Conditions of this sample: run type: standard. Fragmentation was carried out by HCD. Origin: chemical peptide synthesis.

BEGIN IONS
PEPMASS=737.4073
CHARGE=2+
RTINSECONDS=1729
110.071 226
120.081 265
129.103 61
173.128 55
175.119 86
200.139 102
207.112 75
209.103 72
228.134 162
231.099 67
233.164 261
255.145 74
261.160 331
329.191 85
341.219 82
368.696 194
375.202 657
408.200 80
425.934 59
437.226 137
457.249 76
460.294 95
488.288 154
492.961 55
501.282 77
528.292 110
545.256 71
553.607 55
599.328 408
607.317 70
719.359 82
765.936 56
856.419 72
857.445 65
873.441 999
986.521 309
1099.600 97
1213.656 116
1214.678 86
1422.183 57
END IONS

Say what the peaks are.
110.071 H immonium, 120.081 F immonium, 175.119 y1+, 200.139 internal LN-CO, 209.103 internal HA, 228.134 internal LN, 233.164 a2+, 255.145 y2-NH3+, 261.160 b2+, 329.191 y3+, 341.219 internal LNL, 368.696 y7++, 375.202 b3+, 408.200 internal HAAQ, 437.226 y8++, 457.249 y4+, 460.294 a4+, 488.288 b4+, 528.292 y5+, 599.328 y6+, 719.359 y7-NH3+, 856.419 y8-NH3+, 873.441 y8+, 986.521 y9+, 1099.600 y10+, 1213.656 y11+

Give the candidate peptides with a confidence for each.
FLNLIHHAAQGPR - 99%

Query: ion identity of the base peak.
The ion y8+ accounts for m/z 873.441: the last 8 residues (HHAAQGPR), charge 1+.